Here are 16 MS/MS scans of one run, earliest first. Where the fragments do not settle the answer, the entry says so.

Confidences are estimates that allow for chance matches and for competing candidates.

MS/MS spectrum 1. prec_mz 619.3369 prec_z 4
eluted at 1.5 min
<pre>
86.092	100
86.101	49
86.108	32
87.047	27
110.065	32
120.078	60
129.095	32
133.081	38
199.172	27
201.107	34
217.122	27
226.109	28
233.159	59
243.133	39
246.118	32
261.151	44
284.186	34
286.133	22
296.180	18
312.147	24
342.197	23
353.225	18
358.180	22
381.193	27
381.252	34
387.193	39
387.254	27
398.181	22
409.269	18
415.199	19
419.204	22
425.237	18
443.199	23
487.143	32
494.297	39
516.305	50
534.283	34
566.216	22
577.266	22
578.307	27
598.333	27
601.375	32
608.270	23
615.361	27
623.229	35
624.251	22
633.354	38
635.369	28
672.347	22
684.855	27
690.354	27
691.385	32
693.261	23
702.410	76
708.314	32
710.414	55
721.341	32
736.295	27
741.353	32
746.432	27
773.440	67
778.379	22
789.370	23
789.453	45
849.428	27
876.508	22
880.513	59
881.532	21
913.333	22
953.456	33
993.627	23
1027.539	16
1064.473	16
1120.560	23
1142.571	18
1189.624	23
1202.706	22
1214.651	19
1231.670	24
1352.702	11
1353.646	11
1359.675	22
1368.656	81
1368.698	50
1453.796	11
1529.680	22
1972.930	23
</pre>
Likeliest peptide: ILC(cam)LPLIGIIPEDSH(cam)IISATNK (confidence 0.35) / other (confidence 0.65)
Peak labels: y2 = 261.151, y4++ = 217.122, y6 = 633.354, y7 = 746.432, y9 = 1027.539, y10 = 1142.571, y12 = 1368.656, y12++ = 684.855, b6 = 710.414, b8 = 880.513, b9 = 993.627

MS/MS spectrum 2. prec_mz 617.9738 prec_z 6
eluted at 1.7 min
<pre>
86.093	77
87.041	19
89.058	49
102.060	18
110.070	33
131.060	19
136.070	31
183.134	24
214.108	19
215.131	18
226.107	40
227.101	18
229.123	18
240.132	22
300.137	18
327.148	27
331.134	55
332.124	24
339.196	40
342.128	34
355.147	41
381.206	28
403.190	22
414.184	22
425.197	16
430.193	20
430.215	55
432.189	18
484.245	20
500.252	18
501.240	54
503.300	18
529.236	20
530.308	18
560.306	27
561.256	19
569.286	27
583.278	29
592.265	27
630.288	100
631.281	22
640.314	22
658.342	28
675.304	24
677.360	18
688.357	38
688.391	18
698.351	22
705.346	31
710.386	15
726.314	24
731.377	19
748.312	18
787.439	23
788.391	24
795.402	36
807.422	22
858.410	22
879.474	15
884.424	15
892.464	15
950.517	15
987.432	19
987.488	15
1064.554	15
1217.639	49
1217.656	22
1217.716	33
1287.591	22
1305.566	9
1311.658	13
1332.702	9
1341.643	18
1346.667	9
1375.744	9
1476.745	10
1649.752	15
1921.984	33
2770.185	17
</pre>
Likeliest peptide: (cam)-IC(cam)VAEVEEIVPAGELDPDEIHLPGIYVQHIYK (confidence 0.40) / other (confidence 0.60)
Peak labels: y4 = 560.306, y5 = 688.391, y6 = 787.439, y7 = 950.517, y10 = 1217.656, y16 = 1921.984, b3 = 430.215, b4 = 501.240, b5 = 630.288, b7 = 858.410, b8 = 987.432, b24-H2O++ = 1311.658, int(PDE) = 342.128, int(PDEIH) = 592.265, int(PDEIHL) = 705.346, H immonium = 110.070

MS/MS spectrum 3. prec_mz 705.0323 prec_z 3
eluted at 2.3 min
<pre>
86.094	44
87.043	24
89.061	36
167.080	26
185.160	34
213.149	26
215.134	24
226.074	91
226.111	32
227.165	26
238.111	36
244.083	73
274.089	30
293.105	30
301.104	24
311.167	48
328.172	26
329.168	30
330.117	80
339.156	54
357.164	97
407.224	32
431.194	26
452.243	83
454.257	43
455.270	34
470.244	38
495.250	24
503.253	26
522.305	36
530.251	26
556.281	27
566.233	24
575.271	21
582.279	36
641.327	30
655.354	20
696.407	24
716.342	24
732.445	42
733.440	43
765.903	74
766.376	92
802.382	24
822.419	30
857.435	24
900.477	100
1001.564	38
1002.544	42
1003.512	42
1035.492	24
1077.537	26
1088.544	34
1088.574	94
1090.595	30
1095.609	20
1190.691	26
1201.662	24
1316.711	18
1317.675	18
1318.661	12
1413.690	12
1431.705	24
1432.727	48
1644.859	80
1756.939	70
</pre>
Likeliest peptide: ENIIIVDDLSTGFLEH(cam)IK (confidence 0.25) / ENIIIVDDLSTGFLE(cam)HIK (confidence 0.05) / ENIIIVDDLSTGFLE(cam)HLK (confidence 0.05) / other (confidence 0.65)
Peak labels for the first candidate: y5 = 696.407, y7 = 900.477, y9 = 1088.574, y10 = 1201.662, y12 = 1431.705, y13++ = 765.903, y15 = 1756.939, y12-H2O = 1413.690, b4-H2O = 452.243, L/I immonium = 86.094

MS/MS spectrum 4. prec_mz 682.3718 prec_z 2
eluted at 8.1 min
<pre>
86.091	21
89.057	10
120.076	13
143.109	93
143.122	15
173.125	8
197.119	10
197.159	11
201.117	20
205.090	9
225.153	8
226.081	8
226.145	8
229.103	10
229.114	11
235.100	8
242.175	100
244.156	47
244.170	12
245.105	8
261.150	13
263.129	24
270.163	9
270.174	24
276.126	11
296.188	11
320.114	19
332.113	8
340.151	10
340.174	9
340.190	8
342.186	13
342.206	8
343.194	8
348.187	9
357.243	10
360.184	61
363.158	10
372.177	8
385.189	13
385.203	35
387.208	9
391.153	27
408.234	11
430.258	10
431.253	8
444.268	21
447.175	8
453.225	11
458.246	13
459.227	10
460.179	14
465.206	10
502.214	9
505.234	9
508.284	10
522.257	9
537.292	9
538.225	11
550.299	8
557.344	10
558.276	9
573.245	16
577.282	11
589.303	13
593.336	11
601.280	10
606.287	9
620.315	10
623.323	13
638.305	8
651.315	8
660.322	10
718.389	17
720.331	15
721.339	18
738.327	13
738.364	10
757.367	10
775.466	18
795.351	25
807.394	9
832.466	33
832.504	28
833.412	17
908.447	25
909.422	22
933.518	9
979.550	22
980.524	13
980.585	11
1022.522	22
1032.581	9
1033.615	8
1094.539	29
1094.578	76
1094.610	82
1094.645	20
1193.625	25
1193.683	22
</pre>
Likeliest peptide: (cam)-IVDFGAFLSLPK (confidence 0.35) / other (confidence 0.65)
Peak labels: y2 = 244.170, y3 = 357.243, y7 = 775.466, y8 = 832.504, y9 = 979.550, y10 = 1094.578, y11 = 1193.625, b2 = 270.174, b3 = 385.203, b5 = 589.303, b6 = 660.322, b7 = 807.394, y8-NH3++ = 408.234

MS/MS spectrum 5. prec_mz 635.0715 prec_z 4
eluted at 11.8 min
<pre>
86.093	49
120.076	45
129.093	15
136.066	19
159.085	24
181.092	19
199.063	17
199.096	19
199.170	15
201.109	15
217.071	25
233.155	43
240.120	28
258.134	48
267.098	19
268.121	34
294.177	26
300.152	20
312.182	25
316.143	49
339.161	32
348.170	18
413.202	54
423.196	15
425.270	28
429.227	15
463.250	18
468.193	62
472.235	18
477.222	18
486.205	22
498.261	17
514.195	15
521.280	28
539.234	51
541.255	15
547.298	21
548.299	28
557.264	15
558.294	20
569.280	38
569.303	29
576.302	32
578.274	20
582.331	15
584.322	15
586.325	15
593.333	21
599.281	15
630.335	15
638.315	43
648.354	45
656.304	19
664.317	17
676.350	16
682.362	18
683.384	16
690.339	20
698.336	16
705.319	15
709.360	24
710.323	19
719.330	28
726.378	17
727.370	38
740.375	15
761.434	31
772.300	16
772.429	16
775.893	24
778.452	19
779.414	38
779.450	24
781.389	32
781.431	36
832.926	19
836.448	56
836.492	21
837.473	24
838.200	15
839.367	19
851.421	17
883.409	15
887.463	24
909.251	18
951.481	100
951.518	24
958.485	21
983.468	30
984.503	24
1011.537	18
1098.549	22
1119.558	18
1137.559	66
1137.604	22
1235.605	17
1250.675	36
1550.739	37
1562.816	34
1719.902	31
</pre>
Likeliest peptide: E(cam)VAEAVAFLLSDHSSYITGETLK (confidence 0.15) / EVAE(cam)AVAFLLSDHSSYITGETLK (confidence 0.10) / (cam)-EVAEAVAFLLSDHSSYITGETLK (confidence 0.10) / other (confidence 0.65)
Peak labels for the first candidate: y5 = 547.298, y6 = 648.354, y7 = 761.434, y9 = 1011.537, y10 = 1098.549, y11 = 1235.605, y13++ = 719.330, y14 = 1550.739, y14++ = 775.893, b5 = 557.264, b7 = 727.370, y6-H2O = 630.335, y13-H2O++ = 710.323, b3-H2O = 339.161, b5-H2O = 539.234, b6-H2O = 638.315, b7-H2O = 709.360, L/I immonium = 86.093

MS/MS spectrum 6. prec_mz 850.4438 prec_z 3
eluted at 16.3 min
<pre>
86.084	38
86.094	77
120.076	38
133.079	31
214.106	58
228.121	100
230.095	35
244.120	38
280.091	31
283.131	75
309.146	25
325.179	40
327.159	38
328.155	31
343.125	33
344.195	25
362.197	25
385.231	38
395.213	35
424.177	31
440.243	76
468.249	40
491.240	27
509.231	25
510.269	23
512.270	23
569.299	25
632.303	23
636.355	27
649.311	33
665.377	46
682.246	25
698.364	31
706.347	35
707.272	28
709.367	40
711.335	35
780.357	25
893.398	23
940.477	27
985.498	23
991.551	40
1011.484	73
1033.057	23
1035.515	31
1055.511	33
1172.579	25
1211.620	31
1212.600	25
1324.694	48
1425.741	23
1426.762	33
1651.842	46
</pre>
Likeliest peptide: GSLNINVSLPQTLSLAYAHQFFK via the M+1 peak (confidence 0.40) / GSLNINVSLPQ(deam)TLSLAYAHQFFK (confidence 0.15) / other (confidence 0.45)
Peak labels for the first candidate: y4 = 569.299, y7 = 940.477, y8 = 1011.484, y10 = 1211.620, y11 = 1324.694, y12 = 1425.741, b7 = 698.364, b5-NH3 = 468.249, L/I immonium = 86.094

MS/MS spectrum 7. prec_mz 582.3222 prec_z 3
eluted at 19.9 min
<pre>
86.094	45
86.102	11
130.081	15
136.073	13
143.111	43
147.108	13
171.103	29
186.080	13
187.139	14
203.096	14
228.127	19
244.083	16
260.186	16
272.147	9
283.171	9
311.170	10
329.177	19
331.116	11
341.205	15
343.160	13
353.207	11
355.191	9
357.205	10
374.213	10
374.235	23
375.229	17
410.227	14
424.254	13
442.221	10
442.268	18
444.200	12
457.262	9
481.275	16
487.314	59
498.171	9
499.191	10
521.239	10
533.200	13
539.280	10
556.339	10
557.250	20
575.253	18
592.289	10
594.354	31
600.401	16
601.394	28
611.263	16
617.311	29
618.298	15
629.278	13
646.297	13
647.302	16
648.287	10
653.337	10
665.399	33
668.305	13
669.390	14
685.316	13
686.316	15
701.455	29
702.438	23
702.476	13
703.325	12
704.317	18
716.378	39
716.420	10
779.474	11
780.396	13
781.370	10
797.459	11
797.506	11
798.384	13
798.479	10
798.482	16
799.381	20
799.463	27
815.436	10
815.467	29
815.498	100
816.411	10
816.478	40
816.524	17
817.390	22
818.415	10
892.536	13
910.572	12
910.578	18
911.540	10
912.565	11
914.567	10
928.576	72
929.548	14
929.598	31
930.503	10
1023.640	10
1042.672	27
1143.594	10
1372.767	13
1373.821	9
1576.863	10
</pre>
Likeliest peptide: AVTTSDQILNTLLNLK via the M+1 peak (confidence 0.90)
Chemical formula: C76H134N20O26; Monoisotopic mass: 1742.9778 Da; Matched intensity: 24%
Peak labels: y3 = 374.235, y5 = 600.401, y6 = 701.455, y7 = 815.498, y8 = 928.576, b7 = 703.325, b8 = 816.411, y7-NH3 = 798.479, y8-H2O = 910.572, y9-H2O = 1023.640, b4-H2O = 355.191, b6-H2O = 557.250, b7-H2O = 685.316, b8-NH3 = 799.381, int(ILNT) = 442.268, L/I immonium = 86.094, b7-H2O 13C = 686.316

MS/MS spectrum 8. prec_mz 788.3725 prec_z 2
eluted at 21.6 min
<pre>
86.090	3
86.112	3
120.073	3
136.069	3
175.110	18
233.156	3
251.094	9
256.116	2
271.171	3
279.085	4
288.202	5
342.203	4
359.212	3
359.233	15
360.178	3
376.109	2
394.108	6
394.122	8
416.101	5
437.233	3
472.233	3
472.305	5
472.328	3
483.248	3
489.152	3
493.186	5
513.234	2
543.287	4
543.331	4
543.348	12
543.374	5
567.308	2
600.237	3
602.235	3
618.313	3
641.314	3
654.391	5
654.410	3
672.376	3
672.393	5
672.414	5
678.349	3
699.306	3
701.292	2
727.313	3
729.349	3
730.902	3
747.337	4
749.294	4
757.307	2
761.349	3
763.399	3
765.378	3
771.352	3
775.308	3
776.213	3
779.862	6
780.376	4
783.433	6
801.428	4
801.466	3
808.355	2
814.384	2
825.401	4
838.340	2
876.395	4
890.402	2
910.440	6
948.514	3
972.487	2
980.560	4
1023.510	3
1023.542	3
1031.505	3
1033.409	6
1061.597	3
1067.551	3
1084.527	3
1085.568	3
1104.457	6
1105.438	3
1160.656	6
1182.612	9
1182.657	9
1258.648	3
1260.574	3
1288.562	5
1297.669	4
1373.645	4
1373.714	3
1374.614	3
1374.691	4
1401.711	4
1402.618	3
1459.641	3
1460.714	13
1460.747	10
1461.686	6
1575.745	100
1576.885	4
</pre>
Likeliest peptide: DYDVLFEEAIALR plus a sodium ion in place of a proton (+21.982 Da), site not determined (confidence 0.90)
Peak labels: y2 = 288.202, y4 = 472.328, y6 = 672.414, y10 = 1182.657, y11 = 1297.669, y12 = 1460.747, b3 = 394.122, b4 = 493.186, b8 = 1033.409, b9 = 1104.457, b11 = 1288.562, y2-NH3 = 271.171, y6-H2O = 654.391, b3-H2O = 376.109, a11 = 1260.574, parent-NH3++ = 779.862

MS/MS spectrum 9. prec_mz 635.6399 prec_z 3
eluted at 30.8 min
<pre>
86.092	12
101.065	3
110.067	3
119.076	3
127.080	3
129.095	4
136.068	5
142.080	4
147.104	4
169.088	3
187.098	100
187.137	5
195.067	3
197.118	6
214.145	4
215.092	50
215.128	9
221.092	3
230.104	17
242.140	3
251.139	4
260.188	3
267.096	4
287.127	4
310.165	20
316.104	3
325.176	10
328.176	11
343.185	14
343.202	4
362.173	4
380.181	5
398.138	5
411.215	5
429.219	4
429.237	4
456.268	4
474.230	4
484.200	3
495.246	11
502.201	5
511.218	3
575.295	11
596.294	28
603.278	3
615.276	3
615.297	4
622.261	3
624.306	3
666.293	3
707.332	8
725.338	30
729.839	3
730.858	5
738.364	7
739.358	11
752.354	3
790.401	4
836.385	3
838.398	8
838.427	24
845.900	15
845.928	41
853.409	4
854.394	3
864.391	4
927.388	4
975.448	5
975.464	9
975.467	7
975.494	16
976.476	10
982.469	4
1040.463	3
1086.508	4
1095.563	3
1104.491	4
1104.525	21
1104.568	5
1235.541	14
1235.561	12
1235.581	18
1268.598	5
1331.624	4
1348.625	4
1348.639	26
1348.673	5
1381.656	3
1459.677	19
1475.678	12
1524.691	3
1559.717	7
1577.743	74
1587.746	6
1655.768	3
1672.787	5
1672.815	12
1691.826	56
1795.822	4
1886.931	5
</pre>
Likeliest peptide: DVLTQLMEHLETGQYK (confidence 0.75) / other (confidence 0.25)
Peak labels: y5 = 596.294, y6 = 725.338, y7 = 838.427, y8 = 975.494, y9 = 1104.525, y10 = 1235.581, y11 = 1348.673, y13 = 1577.743, y14++ = 845.928, b4 = 429.237, y6-H2O = 707.332, y9-H2O = 1086.508, y11-NH3 = 1331.624, y12-NH3 = 1459.677, y14-H2O = 1672.815

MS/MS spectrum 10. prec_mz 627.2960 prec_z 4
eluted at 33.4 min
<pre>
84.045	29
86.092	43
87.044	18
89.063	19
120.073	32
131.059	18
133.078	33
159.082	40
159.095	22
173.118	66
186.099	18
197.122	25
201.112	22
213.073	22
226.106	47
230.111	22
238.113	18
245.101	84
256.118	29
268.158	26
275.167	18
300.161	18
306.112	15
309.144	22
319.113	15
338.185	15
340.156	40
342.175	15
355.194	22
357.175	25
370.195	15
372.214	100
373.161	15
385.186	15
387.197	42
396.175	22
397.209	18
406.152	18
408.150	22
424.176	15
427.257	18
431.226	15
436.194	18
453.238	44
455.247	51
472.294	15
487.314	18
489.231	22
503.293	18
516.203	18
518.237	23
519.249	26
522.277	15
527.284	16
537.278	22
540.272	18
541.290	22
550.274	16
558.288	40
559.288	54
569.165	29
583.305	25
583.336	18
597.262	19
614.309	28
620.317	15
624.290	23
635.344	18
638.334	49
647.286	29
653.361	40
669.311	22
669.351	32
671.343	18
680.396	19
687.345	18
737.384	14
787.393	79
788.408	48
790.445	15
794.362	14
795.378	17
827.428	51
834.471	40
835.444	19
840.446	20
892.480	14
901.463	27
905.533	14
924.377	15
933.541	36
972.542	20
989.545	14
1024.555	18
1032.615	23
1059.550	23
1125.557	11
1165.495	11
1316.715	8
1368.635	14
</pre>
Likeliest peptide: SLWMFEEQIDPASALTQWPQ(deam)K (confidence 0.60) / SLWMFEEQIDPASALTQ(deam)WPQK (confidence 0.05) / other (confidence 0.35)
Peak labels for the first candidate: y4 = 559.288, y5 = 687.345, y6 = 788.408, y7 = 901.463, y9 = 1059.550, b3 = 387.197, b4 = 518.237, b6 = 794.362, E-H2O immonium = 84.045

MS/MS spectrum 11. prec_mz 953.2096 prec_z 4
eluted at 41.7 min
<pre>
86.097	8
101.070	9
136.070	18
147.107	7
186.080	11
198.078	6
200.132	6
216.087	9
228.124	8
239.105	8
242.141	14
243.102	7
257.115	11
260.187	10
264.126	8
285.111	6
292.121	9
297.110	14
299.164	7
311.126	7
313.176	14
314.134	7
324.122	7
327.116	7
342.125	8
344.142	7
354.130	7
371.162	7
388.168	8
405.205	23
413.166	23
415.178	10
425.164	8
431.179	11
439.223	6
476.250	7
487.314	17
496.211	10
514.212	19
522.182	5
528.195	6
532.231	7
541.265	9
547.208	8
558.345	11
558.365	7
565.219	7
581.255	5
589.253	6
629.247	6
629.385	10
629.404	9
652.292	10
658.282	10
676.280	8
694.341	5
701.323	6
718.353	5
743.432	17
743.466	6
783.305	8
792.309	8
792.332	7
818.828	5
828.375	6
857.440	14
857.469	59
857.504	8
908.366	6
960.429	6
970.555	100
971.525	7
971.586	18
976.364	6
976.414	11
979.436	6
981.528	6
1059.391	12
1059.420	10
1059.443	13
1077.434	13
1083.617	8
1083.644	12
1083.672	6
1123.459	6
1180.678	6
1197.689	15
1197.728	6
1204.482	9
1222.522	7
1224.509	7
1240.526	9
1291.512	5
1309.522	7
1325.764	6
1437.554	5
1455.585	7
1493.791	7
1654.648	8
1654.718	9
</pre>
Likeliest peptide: GTSDATGQNGQTYSQSAIQYLQGQQNILNNAANLLK (confidence 0.90)
Chemical formula: C160H257N49O59; Monoisotopic mass: 3808.8616 Da; Mass error: -13.7 ppm; Matched intensity: 28%
Peak labels: y4 = 487.314, y5 = 558.365, y6 = 629.404, y7 = 743.432, y8 = 857.469, y9 = 970.555, y10 = 1083.644, y11 = 1197.689, y12 = 1325.764, b17 = 1654.718, y11-NH3 = 1180.678, y14-NH3 = 1493.791, int(AIQY) = 476.250, L/I immonium = 86.097, Q immonium = 101.070

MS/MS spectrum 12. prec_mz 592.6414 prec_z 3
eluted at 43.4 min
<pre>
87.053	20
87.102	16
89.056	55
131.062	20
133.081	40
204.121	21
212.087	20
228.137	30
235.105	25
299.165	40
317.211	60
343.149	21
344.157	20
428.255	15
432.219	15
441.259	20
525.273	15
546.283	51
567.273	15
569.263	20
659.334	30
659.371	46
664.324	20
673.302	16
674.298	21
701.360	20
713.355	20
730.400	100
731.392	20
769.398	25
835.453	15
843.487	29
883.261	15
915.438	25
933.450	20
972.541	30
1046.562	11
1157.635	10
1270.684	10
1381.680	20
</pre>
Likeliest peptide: SAYALNALELALNDLK(cam) (confidence 0.30) / SAYALNALELALND(cam)LK (confidence 0.05) / other (confidence 0.65)
Peak labels for the first candidate: y2 = 317.211, y4 = 546.283, y5 = 659.371, y6 = 730.400, y7 = 843.487, y8 = 972.541, y11 = 1270.684, b9 = 933.450, b10 = 1046.562, b7-NH3 = 674.298, b9-H2O = 915.438, N immonium = 87.053

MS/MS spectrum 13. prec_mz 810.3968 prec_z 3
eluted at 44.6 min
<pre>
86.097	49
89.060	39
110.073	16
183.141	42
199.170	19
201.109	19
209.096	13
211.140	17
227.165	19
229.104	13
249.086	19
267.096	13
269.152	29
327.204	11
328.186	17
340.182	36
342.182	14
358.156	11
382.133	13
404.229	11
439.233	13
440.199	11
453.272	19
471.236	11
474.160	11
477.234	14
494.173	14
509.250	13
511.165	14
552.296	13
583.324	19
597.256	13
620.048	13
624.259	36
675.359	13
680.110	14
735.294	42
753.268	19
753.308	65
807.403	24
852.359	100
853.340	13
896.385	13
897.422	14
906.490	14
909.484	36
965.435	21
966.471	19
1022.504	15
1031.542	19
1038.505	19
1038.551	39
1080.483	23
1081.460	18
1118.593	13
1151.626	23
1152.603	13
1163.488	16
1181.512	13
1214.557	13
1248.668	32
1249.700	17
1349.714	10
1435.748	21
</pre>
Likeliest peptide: EHDELEVIDTPLEVDLEIAHL (confidence 0.90)
Chemical formula: C107H169N25O39; Monoisotopic mass: 2428.2010 Da; Mass error: -13.3 ppm; Matched intensity: 47%
Peak labels: y4 = 453.272, y8 = 909.484, y9 = 1038.551, y10 = 1151.626, y11 = 1248.668, y12 = 1349.714, y12++ = 675.359, b3 = 382.133, b4 = 511.165, b5 = 624.259, b6 = 753.308, b7 = 852.359, b8 = 965.435, b9 = 1080.483, b10 = 1181.512, b6-H2O = 735.294, int(VID) = 328.186, int(PLE) = 340.182, int(DEL) = 358.156, L/I immonium = 86.097, H immonium = 110.073

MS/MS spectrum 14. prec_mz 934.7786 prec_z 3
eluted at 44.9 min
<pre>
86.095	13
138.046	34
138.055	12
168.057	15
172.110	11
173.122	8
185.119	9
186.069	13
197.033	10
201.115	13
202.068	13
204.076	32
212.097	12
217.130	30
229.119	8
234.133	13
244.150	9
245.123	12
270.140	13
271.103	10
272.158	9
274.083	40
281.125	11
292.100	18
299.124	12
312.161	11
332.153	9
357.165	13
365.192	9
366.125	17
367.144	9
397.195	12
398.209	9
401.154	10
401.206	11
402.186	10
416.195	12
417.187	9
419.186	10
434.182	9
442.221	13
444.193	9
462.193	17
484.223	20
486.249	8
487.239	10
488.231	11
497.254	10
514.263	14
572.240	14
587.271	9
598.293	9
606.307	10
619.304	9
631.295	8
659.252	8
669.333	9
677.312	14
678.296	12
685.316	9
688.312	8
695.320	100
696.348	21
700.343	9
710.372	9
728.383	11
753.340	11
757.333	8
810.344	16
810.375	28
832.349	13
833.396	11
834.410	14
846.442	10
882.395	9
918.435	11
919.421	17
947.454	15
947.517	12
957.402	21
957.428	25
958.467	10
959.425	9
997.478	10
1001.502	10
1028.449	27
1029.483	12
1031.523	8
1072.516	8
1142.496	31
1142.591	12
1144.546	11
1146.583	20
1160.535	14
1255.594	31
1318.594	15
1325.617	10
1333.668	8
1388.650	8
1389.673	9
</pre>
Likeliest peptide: MLSSLSSQIAQISNSLNAFDPNSYSK (confidence 0.40) / other (confidence 0.60)
Peak labels: y5 = 598.293, y7 = 810.375, y8 = 957.428, y9 = 1028.449, y10 = 1142.496, y11 = 1255.594, b6 = 619.304, b8 = 834.410, b11 = 1146.583, y6-H2O = 677.312, y12-NH3 = 1325.617, b5-H2O = 514.263, b10-NH3 = 1001.502, L/I immonium = 86.095

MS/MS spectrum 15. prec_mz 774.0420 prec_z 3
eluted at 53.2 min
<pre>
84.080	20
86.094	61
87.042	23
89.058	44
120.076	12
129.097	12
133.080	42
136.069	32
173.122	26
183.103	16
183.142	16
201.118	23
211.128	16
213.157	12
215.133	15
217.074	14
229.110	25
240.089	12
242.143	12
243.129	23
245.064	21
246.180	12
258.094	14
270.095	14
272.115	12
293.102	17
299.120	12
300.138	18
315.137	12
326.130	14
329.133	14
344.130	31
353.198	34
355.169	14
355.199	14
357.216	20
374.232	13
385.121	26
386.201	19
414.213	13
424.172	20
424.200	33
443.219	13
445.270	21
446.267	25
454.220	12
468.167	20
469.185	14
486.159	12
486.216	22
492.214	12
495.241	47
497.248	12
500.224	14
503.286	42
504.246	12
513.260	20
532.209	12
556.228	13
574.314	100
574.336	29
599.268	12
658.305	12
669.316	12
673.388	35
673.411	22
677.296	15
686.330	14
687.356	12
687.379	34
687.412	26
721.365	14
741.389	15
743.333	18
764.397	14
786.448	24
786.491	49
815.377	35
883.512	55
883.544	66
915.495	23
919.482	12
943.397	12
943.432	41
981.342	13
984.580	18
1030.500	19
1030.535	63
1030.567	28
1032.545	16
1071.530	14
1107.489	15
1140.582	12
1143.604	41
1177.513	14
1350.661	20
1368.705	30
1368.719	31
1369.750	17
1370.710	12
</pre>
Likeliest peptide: SLDQELEQYAIDEVLEAQVK (confidence 0.90)
Chemical formula: C101H162N24O38; Monoisotopic mass: 2319.1482 Da; Mass error: -19.0 ppm; Matched intensity: 25%
Peak labels: y2 = 246.180, y3 = 374.232, y4 = 445.270, y5 = 574.314, y6 = 687.412, y8 = 915.495, y9 = 1030.535, y10 = 1143.604, b6 = 686.330, b7 = 815.377, b8 = 943.432, b10 = 1177.513, y3-NH3 = 357.216, b5-NH3 = 556.228, b6-NH3 = 669.316, int(LDQE) = 486.216, K-NH3 immonium = 84.080, L/I immonium = 86.094

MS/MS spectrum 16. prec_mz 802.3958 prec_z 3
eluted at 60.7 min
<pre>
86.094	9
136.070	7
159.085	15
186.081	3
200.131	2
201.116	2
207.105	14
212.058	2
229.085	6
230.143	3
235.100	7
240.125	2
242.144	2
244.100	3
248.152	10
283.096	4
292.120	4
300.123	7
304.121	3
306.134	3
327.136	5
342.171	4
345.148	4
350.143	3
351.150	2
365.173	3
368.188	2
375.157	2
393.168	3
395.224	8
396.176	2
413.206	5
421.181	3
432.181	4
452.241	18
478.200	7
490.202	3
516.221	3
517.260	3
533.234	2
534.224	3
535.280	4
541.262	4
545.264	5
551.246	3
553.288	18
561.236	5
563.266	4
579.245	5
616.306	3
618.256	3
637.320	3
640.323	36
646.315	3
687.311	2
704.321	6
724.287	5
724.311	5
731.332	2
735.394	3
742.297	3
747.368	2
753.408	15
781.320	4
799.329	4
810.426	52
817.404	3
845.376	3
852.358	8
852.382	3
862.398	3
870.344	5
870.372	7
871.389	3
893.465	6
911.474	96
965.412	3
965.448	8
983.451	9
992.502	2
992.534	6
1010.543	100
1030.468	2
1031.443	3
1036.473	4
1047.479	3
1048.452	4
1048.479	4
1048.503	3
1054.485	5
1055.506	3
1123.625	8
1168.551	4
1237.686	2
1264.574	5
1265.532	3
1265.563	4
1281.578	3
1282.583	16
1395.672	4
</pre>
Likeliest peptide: AYWGTYGALANNIVTGLSTGFTK (confidence 0.75) / other (confidence 0.25)
Peak labels: y3 = 395.224, y4 = 452.241, y5 = 553.288, y6 = 640.323, y7 = 753.408, y8 = 810.426, y9 = 911.474, y10 = 1010.543, y11 = 1123.625, y12 = 1237.686, b3 = 421.181, b4 = 478.200, b5 = 579.245, b6 = 742.297, b7 = 799.329, b8 = 870.372, b9 = 983.451, b10 = 1054.485, b11 = 1168.551, b12 = 1282.583, b13 = 1395.672, y5-H2O = 535.280, y7-H2O = 735.394, y9-H2O = 893.465, y10-H2O = 992.534, b5-H2O = 561.236, b6-H2O = 724.311, b7-H2O = 781.320, b8-H2O = 852.358, b9-H2O = 965.448, b10-H2O = 1036.473, b12-H2O = 1264.574, b12-NH3 = 1265.563, int(NNI) = 342.171, int(YW) = 350.143, int(LANN) = 413.206, L/I immonium = 86.094

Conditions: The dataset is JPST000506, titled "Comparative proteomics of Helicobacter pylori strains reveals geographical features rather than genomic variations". The sample: organism: Helicobacter pylori. Protease used: trypsin.